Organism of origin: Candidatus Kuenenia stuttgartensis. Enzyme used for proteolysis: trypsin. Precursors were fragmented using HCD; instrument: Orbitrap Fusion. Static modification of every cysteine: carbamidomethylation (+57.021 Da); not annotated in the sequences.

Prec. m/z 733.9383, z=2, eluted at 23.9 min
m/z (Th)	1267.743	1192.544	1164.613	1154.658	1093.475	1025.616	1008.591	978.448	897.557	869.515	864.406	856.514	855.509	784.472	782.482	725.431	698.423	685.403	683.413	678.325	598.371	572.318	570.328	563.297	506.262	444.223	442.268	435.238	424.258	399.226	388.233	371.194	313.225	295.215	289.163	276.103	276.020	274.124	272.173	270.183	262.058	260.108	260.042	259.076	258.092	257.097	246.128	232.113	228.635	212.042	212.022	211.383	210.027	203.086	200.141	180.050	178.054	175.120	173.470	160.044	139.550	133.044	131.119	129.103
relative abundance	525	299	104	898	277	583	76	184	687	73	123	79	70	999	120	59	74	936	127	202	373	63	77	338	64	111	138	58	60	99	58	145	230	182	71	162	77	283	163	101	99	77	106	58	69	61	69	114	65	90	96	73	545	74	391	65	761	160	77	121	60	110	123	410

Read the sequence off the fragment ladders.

Neutral mass 1465.862 Da (precursor m/z 733.9383, 2+).

In the y series, reading runs from the C-terminus and begins at water plus a proton (19.018):
y1 175.120: +156.102 = R
y2 289.163: +114.043 = N
y3 388.233: +99.070 = V
y5 598.371: +210.138 = a mass that would fit L/I + P
y6 685.403: +87.032 = S
y7 784.472: +99.069 = V
y8 897.557: +113.085 = L/I
y9 1025.616: +128.059 = Q
y10 1154.658: +129.042 = E
y11 1267.743: +113.085 = L/I
What is left from the last y ion to MH+: 199.13 = a mass that would fit A + K

b ladder from the N-terminus, baseline proton = 1.007:
b2 200.141: +199.134 = a mass that would fit A + K
b3 313.225: +113.084 = L/I
b4 442.268: +129.043 = E
b5 570.328: +128.060 = Q
b6 683.413: +113.085 = L/I
b7 782.482: +99.069 = V
b8 869.515: +87.033 = S

The steps fix <199.134>LEQLVS<210.138>VNR, where a mass stands for residues that they leave open. L is written for L/I.

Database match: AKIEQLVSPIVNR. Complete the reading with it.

- AK: calculated 199.132, observed 199.134
- PI: calculated 210.137, observed 210.138
The peptide's calculated mass is 1465.862 Da.

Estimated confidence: high, 99%
Matched peaks: 784.472: y7, 685.403: y6, 1154.658: y10, 897.557: y8, 1025.616: y9, 1267.743: y11, 200.141: b2, 598.371: y5, 313.225: b3, 295.215: b3-18, 175.120: y1, 371.194: int IEQ, 442.268: b4, 683.413: b6, 782.482: b7, 570.328: b5, 1008.591: y9-17, 698.423: y12^2, 869.515: b8, 289.163: y2, 424.258: b4-18, 725.431: prec-17^2, 388.233: y3